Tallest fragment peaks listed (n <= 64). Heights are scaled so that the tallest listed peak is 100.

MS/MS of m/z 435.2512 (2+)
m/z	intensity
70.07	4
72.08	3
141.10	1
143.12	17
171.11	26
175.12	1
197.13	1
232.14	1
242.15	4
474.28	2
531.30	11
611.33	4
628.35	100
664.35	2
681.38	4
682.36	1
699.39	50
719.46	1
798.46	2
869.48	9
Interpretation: AVAPGNKGR
Est. probability: 0.99
Modified residues: none
Chemical formula: C36H64N14O11
Neutral mass: 868.488 Da
Order not fixed by the main ion series: N6-K7
Peak identities:
y1	175.12
y2	232.14
y4	474.28
y5	531.30
y6	628.35
y7	699.39
y8	798.46
b2	171.11
b3	242.15
y6-NH3	611.33
y7-NH3	682.36
a2	143.12
immonium P	70.07
immonium V	72.08

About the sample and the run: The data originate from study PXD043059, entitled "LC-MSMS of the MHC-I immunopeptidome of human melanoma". Material from Homo sapiens was analysed. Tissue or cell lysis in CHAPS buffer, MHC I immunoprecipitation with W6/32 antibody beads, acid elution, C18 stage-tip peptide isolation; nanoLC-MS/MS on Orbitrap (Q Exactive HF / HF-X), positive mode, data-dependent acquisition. Sample details: extract: MHC class I immunoprecipitated peptides. Data were acquired on peptides that had not been treated with a protease.